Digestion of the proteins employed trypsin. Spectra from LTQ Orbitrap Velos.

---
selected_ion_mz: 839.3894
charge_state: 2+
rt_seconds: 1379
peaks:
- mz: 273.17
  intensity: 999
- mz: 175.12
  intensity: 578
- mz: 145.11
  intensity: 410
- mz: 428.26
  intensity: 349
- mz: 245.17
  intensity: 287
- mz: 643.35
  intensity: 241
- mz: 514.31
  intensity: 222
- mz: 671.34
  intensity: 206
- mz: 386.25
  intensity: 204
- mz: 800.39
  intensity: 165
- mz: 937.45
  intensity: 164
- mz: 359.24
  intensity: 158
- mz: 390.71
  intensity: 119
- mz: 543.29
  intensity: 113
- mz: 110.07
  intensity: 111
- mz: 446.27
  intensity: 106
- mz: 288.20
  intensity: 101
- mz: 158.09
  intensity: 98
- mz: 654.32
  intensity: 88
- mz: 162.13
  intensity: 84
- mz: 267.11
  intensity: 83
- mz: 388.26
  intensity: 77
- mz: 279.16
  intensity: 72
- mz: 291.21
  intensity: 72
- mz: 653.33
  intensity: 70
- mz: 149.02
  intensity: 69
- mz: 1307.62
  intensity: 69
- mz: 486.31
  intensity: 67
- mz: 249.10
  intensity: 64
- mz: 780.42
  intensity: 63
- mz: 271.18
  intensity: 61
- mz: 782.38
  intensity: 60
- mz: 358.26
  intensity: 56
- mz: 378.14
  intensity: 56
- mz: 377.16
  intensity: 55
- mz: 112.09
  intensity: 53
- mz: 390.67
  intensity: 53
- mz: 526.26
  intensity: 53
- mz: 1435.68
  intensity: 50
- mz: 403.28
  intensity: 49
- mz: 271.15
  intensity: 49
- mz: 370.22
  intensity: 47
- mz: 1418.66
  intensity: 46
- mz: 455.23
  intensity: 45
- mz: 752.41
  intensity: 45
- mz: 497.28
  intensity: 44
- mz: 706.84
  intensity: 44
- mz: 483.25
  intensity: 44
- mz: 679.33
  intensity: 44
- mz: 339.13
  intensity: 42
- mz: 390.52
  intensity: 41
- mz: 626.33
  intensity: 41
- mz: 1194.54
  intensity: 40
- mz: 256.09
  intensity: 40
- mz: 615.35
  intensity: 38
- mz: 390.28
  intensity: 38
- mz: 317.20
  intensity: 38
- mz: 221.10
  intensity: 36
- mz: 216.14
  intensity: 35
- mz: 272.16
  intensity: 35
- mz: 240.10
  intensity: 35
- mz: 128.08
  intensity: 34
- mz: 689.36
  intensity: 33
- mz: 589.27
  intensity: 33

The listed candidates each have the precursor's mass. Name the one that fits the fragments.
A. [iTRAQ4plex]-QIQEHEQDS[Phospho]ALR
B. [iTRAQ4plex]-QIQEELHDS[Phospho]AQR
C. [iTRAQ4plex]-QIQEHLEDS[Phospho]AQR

Final answer: A, [iTRAQ4plex]-QIQEHEQDS[Phospho]ALR.

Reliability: confident, 99%
Peaks accounted for: 175.12 y1, 288.20 y2, 359.24 y3, 273.17 b1, 386.25 b2, 514.31 b3, 643.35 b4, 455.23 b6(2+), 158.09 y1-NH3, 271.18 y2-NH3, 428.26 y4-H3PO4, 543.29 y5-H3PO4, 671.34 y6-H3PO4, 800.39 y7-H3PO4, 937.45 y8-H3PO4, 1194.54 y10-H3PO4, 1307.62 y11-H3PO4, 654.32 y11-H3PO4(2+), 497.28 b3-NH3, 626.33 b4-NH3, 245.17 a1, 358.26 a2, 486.31 a3, 615.35 a4, 249.10 internal EH-H2O, 267.11 internal EH, 110.07 imm H, 112.09 imm R-NH3, 145.11 tag ion